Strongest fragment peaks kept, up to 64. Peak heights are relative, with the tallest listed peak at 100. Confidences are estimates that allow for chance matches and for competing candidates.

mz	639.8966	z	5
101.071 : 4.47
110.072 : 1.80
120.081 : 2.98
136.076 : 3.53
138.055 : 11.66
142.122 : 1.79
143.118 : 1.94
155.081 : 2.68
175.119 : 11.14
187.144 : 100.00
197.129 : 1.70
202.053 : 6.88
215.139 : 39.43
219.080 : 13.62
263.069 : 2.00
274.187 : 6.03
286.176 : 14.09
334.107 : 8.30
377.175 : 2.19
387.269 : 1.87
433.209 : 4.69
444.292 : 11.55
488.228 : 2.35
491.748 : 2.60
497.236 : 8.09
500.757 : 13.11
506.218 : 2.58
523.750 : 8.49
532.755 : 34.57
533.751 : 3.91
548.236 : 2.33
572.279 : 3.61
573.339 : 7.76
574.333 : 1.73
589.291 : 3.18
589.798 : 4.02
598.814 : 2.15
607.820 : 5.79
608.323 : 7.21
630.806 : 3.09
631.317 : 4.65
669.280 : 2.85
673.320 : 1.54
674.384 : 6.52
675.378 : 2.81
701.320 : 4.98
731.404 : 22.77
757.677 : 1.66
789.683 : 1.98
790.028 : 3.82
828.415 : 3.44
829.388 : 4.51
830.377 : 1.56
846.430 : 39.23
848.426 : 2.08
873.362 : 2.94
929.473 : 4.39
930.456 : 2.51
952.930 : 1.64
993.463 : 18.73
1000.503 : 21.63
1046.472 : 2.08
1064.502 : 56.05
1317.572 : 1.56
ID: TGRGEAEQPGGGGHGPAPQHTETLGFYESDR [probable, 90%]
Bonds covered: 10 of 30
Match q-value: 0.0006
Protein: Transmembrane anterior posterior transformation protein 1 (Tapt1, Q4VBD2)
Species: Mus musculus
Measured neutral mass: 3194.447 Da
Residues whose order the peaks leave open: T1-A6, P9-H14, G15-H20, T21-L24, G25-F26, S29-D30
What each peak is: 101.07 is Q immonium, 110.07 is H immonium, 120.08 is F immonium, 136.08 is Y immonium, 175.12 is y1, 377.18 is y3, 506.22 is y4, 572.28 is b6, 669.28 is y5, 673.32 is a7, 701.32 is b7, 789.68 is y23^3, 829.39 is b8, 873.36 is y7, 952.93 is y17^2, 1046.47 is b22-NH3^2, 1317.57 is y11

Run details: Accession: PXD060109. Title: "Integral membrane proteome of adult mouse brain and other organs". The sample under study is from Mus musculus. Sample conditions: genotype: wild type; material: lung; extract: integral membrane fraction (carbonate-extracted); time: adult. The digesting enzyme was trypsin.